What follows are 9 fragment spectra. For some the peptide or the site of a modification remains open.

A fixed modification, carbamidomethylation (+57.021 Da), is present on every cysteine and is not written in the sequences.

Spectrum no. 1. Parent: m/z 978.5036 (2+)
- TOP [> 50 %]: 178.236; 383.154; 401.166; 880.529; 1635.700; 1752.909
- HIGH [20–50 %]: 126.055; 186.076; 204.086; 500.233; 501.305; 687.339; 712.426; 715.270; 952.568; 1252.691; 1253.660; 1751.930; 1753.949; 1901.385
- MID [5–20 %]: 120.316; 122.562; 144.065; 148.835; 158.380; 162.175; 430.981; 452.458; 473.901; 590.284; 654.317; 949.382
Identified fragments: no assignments
Putative peptide: none found

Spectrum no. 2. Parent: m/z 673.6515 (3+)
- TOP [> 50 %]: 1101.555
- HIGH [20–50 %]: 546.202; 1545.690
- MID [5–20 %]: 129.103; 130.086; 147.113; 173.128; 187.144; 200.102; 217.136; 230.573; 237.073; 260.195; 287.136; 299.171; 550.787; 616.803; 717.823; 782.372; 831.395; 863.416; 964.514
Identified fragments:
- 129.103: y1-H2O
- 130.086: y1-NH3
- 147.113: y1
- 287.136: b3
- 299.171: int. QAV
- 831.395: y15 2+
- 863.416: y8
- 1545.690: y14-NH3
Putative peptide: TGQAVQAFDTHDSDVNSVK (0.90)

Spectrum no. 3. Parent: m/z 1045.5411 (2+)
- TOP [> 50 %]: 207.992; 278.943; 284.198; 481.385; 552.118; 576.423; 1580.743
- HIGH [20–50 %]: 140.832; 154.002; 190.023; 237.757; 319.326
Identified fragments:
- 284.198: b3
- 1580.743: y13
Putative peptide: ILGLINEYENLSNNELNK (0.35)

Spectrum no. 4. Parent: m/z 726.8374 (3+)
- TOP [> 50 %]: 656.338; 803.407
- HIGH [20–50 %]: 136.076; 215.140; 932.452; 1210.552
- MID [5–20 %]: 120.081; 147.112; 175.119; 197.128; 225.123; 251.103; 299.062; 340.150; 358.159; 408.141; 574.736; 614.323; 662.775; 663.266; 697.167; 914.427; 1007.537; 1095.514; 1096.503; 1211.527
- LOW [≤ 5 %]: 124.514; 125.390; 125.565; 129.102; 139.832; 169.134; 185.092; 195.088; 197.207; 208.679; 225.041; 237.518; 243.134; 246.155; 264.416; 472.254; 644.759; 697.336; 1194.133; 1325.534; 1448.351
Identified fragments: no assignments
Putative peptide: not identified

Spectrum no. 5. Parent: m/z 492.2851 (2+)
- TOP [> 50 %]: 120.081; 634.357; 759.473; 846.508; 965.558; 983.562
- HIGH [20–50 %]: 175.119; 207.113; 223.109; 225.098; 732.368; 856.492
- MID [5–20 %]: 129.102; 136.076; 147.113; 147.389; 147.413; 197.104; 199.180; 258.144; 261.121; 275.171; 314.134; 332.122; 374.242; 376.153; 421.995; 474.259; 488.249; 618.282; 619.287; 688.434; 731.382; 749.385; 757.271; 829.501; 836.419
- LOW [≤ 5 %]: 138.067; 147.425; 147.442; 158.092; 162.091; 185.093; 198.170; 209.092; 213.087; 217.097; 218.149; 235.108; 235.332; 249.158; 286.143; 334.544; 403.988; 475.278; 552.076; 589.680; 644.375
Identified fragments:
- 158.092: y1-NH3
- 175.119: y1
- 197.104: a2
- 225.098: b2
- 688.434: y6
- 759.473: y7
- 846.508: y8
- 983.562: parent
Putative peptide: HSASLLLSR (0.75)

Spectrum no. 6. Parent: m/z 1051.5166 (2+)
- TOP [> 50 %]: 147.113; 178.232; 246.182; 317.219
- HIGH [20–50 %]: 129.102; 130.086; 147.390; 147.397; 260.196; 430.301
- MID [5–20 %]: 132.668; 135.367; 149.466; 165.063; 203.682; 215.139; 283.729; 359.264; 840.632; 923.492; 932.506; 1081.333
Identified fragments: no assignments
Putative peptide: unassigned

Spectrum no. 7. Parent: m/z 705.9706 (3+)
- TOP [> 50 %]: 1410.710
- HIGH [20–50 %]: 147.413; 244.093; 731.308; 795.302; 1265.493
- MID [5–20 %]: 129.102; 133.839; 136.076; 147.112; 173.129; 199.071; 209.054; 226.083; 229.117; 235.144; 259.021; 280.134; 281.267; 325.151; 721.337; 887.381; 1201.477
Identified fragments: no assignments
Putative peptide: no peptide assigned

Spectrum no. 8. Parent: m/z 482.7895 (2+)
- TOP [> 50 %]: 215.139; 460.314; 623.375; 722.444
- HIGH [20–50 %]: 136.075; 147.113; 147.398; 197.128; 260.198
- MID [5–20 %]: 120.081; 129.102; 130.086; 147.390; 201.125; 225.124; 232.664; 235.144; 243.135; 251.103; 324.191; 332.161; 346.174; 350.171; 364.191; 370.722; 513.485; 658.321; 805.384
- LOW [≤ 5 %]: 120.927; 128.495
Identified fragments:
- 129.102: y1-H2O
- 130.086: y1-NH3
- 136.075: Imm-Y
- 147.113: y1
- 201.125: int. SL
- 215.139: a2
- 225.124: b2-H2O
- 243.135: b2
- 251.103: int. YS
- 260.198: y2
- 324.191: b3-H2O
- 332.161: int. VYS-H2O
- 350.171: int. VYS
- 460.314: y4
- 623.375: y5
- 722.444: y6
Putative peptide: EIVYSLLK (0.95)

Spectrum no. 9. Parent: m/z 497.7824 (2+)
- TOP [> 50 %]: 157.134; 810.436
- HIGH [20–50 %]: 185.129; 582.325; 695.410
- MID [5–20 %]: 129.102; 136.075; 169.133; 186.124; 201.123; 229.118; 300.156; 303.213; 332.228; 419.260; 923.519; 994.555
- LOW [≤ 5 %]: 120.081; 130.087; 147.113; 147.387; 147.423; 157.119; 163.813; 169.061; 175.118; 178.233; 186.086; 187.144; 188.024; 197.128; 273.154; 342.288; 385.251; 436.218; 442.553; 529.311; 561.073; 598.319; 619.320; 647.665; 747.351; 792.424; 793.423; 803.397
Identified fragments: no assignments
Putative peptide: unidentified

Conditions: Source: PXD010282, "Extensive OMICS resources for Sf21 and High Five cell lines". Organisms in this study: Spodoptera frugiperda and Trichoplusia ni. Proteins were proteolysed with trypsin. Processing: isotope clusters collapsed and converted to charge 1; other peaks left as measured.